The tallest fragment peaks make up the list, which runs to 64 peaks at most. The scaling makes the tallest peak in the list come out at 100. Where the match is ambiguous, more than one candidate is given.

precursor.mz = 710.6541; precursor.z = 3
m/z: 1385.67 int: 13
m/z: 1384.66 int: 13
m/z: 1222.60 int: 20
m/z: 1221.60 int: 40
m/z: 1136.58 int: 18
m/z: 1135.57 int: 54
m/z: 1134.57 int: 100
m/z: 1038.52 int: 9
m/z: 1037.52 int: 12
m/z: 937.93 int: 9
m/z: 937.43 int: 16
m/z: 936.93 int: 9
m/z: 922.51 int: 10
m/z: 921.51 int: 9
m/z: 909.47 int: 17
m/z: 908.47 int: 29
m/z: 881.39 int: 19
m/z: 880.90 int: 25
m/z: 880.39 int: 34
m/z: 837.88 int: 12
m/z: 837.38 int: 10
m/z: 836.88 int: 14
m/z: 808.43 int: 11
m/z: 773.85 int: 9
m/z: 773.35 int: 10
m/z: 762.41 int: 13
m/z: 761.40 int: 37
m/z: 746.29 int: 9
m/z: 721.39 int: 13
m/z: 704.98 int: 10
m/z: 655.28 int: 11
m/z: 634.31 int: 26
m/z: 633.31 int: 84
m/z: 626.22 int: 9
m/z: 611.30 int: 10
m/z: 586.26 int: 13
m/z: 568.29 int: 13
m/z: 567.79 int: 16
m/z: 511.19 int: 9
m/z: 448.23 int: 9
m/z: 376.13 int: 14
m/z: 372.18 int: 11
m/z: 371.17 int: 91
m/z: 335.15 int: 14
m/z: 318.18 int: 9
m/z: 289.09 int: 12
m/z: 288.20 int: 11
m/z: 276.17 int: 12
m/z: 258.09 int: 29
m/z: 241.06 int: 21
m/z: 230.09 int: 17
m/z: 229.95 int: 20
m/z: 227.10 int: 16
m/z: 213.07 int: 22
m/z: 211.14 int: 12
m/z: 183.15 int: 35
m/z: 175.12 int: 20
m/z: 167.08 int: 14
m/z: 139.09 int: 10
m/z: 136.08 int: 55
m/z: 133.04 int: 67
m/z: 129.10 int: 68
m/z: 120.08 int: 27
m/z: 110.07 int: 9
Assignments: y2 +RT 276.17, y8 908.47, y9 +E 1037.52, y13 2+ 721.39, b2 +SS 175.12, b13 2+ 655.28, a8 808.43, a9 921.51, precursor-H2O 3+ 704.98, y8 isotope 909.47, y9 isotope 1038.52
Leading candidate: SSQSEGIFLGSESDEDSVRT
Estimated confidence: leaning
Neutral mass: 2128.940 Da

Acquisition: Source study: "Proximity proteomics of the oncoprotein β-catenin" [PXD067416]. Organism(s): Homo sapiens. The sample: strain: HEK293T; material: cells, streptavidin pull-down of biotinylated proteins; treatment: biotin; dose: 500 µM biotin; time: 3 h biotin labelling; medium: DMEM with 10% fetal bovine serum. Digest: trypsin. Peptides were fragmented with HCD and the spectra were recorded on LTQ Orbitrap Velos. Fragment tolerance: 0.5 m/z.